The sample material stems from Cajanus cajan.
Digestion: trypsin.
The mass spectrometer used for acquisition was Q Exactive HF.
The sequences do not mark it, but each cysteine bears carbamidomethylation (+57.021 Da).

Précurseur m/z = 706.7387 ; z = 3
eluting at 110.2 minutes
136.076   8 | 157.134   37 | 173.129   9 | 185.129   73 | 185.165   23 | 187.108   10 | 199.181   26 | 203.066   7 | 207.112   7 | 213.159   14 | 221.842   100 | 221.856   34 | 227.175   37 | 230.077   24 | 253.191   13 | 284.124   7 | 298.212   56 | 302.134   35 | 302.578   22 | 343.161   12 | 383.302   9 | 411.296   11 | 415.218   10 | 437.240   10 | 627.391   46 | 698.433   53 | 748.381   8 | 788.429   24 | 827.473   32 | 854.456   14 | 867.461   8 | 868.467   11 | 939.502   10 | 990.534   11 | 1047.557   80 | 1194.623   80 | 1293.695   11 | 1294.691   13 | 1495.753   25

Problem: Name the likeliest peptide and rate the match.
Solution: {"LALILVSDVFGYEAPNLRK": 0.99}

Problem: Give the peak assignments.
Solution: 627.391 (y5), 698.433 (y6 +A), 827.473 (y7 +E), 990.534 (y8 +Y), 1047.557 (y9 +G), 1194.623 (y10 +F), 1293.695 (y11 +V), 1495.753 (y13 +SD), 748.381 (y13++), 854.456 (y15++ +LV), 185.129 (b2 +LA), 298.212 (b3 +L), 411.296 (b4 +I), 157.134 (a2), 383.302 (a4), 185.165 (int. LV-CO), 187.108 (int. VS), 199.181 (int. LI-CO), 203.066 (int. SD), 213.159 (int. LV), 227.175 (int. LI), 284.124 (int. VSD-H2O), 302.134 (int. VSD), 415.218 (int. LVSD), 136.076 (Y immonium), 1294.691 (y11 M+1)

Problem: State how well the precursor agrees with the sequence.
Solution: Theory gives m/z 706.7368; the error is then +2.7 ppm.